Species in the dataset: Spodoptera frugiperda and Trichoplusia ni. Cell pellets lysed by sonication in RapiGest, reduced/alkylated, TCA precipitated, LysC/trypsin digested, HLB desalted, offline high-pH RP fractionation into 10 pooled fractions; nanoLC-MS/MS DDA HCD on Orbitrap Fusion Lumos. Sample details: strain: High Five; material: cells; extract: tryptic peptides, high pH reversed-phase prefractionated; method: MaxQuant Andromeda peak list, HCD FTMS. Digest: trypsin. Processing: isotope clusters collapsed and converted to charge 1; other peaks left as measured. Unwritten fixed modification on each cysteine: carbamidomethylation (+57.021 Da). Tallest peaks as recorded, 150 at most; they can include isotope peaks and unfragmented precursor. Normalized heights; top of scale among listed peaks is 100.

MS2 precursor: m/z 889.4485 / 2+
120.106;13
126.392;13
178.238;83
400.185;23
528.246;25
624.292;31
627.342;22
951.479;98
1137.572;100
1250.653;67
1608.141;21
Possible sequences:
#1 LDGNQLSVIVDNMFGR | fairly high, 90%
Modified residues: none | Monoisotopic mass: 1776.8829 Da | Error: -0.2 ppm | Intensity explained: 69% | Cleavages seen: 5 of 15 | Neutral mass: 1776.882 Da
What each peak is:
m/z 400.185: b4
m/z 528.246: b5
m/z 624.292: y5
m/z 951.479: y8
m/z 1137.572: y10
m/z 1250.653: y11